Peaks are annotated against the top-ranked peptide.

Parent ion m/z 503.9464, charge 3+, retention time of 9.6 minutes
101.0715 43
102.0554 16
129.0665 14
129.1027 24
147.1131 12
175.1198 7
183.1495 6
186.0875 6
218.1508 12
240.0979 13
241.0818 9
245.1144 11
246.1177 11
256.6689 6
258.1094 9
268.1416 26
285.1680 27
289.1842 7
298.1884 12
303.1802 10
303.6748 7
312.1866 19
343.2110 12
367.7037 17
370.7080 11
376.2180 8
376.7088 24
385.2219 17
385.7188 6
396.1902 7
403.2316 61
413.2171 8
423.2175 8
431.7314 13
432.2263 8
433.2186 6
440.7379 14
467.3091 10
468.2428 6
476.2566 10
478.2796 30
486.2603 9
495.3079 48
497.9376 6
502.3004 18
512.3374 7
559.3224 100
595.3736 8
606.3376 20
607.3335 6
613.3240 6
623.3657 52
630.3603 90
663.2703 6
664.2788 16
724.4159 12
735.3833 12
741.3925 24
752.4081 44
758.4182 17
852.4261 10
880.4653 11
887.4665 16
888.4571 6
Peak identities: 147.11 (y1), 218.15 (y2), 403.23 (y4), 502.30 (y5), 559.32 (y6), 630.36 (y7), 758.42 (y8), 887.47 (y9), 285.17 (b2), 495.31 (b4), 623.37 (b5), 312.19 (b5(2+)), 752.41 (b6), 376.71 (b6(2+)), 880.47 (b7), 440.74 (b7(2+)), 476.26 (b8(2+)), 129.10 (y1-18), 385.22 (y4-18), 741.39 (y8-17), 268.14 (b2-17), 478.28 (b4-17), 606.34 (b5-17), 303.18 (b5-18(2+)), 303.67 (b5-17(2+)), 735.38 (b6-17), 367.70 (b6-18(2+)), 431.73 (b7-18(2+)), 432.23 (b7-17(2+)), 101.07 (a1), 467.31 (a4), 595.37 (a5), 724.42 (a6), 497.94 (p-18(3+)), 129.07 (int. AG), 186.09 (int. GQ), 240.10 (int. QE-18), 258.11 (int. QE), 102.06 (Imm-E)
Plausible peptides:
* QRPLQEQAGVGQAK, probability 0.99
Modifications: none; Chemical formula: C63H108N22O21; Theoretical neutral mass: 1508.8059 Da; Precursor mass error: +7.6 ppm; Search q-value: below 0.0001; Protein match: M18 family aminopeptidase (DVU_2884, Q727H1); Position in protein: 106-119; Stretches of unproven order: Q1-R2, P3-L4, G11-Q12

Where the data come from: The study covers Nitratidesulfovibrio vulgaris str. Hildenborough and Methanococcus maripaludis S2. Sample details: material: whole cells; medium: CCMA medium, anaerobic, 37 °C; time: stationary phase. Proteins were proteolysed with trypsin. Fragmentation: HCD; instrument: Orbitrap Exploris 480.